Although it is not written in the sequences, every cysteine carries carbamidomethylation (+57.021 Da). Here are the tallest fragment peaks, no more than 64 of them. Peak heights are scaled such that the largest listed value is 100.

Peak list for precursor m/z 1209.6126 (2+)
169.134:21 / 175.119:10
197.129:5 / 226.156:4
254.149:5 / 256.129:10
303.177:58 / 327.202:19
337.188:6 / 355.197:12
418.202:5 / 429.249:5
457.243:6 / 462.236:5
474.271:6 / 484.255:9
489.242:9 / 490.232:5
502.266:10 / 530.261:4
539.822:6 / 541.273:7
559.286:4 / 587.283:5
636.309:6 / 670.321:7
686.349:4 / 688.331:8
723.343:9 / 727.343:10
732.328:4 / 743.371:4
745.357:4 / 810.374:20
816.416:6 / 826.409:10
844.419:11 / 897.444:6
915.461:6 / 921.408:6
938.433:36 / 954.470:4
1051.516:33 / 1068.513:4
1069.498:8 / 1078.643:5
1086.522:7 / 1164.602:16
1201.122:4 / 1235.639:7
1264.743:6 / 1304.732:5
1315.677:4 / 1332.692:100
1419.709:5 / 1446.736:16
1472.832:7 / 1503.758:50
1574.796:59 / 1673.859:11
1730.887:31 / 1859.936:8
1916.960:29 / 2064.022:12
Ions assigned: 175.119 -> y1+ +R | 303.177 -> y3+ +GA | 418.202 -> y4+ +D | 489.242 -> y5+ +A | 636.309 -> y6+ +F | 723.343 -> y7+ +S | 810.374 -> y8+ +S | 938.433 -> y9+ +Q | 1051.516 -> y10+ +I | 1164.602 -> y11+ +L | 1235.639 -> y12+ +A | 1332.692 -> y13+ +P | 1446.736 -> y14+ +N | 1503.758 -> y15+ +G | 1574.796 -> y16+ +A | 1673.859 -> y17+ +V | 1730.887 -> y18+ +G | 1859.936 -> y19+ +E | 1916.960 -> y20+ +G | 2064.022 -> y21+ +F | 256.129 -> b3+ +TGP | 355.197 -> b4+ +V | 502.266 -> b5+ +F | 559.286 -> b6+ +G | 688.331 -> b7+ +E | 745.357 -> b8+ +G | 844.419 -> b9+ +V | 915.461 -> b10+ +A | 1086.522 -> b12+ +GN | 921.408 -> y9-NH3+ | 1315.677 -> y13-NH3+ | 743.371 -> y15-H2O++ | 337.188 -> b4-H2O+ | 484.255 -> b5-H2O+ | 541.273 -> b6-H2O+ | 670.321 -> b7-H2O+ | 727.343 -> b8-H2O+ | 826.409 -> b9-H2O+ | 897.444 -> b10-H2O+ | 954.470 -> b11-H2O+ | 1068.513 -> b12-H2O+ | 1069.498 -> b12-NH3+ | 327.202 -> a4+ | 474.271 -> a5+ | 169.134 -> internal PV-CO | 197.129 -> internal PV | 254.149 -> internal GPV | 530.261 -> internal PVFGE | 587.283 -> internal PVFGEG
Candidate sequences: {"TGPVFGEGVAGNPALIQSSFADGAR": "90%"}
Chemical formula: C106H164N30O35
Calculated monoisotopic mass: 2417.1975 Da
Mass error: +5.4 ppm
Bonds covered: 21 of 24
Order not shown by the fragments: T1-P3, G23-A24

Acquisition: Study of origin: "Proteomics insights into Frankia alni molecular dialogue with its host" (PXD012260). The sample was prepared from Frankia alni ACN14a. Conditions of this sample: strain: ACN14a. Protease used: trypsin. Instrument used: Q Exactive.